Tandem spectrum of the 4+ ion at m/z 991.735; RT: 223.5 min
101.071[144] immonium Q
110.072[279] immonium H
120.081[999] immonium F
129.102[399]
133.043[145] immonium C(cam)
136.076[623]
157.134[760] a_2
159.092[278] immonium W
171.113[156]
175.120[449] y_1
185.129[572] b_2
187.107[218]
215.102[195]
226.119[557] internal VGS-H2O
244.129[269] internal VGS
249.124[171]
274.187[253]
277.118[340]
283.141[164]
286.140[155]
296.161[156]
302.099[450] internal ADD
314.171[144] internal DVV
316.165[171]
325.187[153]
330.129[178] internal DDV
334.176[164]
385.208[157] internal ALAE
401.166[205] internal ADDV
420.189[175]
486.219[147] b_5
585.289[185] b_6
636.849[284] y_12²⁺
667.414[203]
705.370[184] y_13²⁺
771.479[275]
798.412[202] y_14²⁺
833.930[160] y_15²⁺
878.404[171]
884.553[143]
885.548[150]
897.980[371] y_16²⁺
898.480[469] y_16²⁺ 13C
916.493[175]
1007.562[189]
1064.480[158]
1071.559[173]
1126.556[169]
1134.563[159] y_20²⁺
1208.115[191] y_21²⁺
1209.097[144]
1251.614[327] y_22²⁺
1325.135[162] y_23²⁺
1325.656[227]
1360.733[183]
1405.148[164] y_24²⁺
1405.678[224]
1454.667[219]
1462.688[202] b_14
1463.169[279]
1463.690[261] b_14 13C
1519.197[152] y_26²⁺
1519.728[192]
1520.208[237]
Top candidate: ALADDVVGSVLDC(cam)FSFQETDKAWHGGC(cam)LALAELGRR
ID confidence: good
Mods: carbamidomethylation on C13 and carbamidomethylation on C27
Chemical formula: C172H267N49O55S2
Monoisotopic mass: 3962.9044 Da
Bond coverage: 15 of 35
Source protein: Tubulin-specific chaperone D (TBCD, Q9BTW9)
Taxon: Homo sapiens
Order not shown by the fragments: A1-L2, A3-D5, V7-V10, L11-D12, Q17-D20, G25-R35

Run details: Sample source (organism): Homo sapiens. The sample: strain: ZR-75-1; material: cultured breast cancer cells; health: breast carcinoma cell line; method: label-free LC-MS/MS, Q Exactive. Digestion protease: trypsin. Fragmentation | HCD.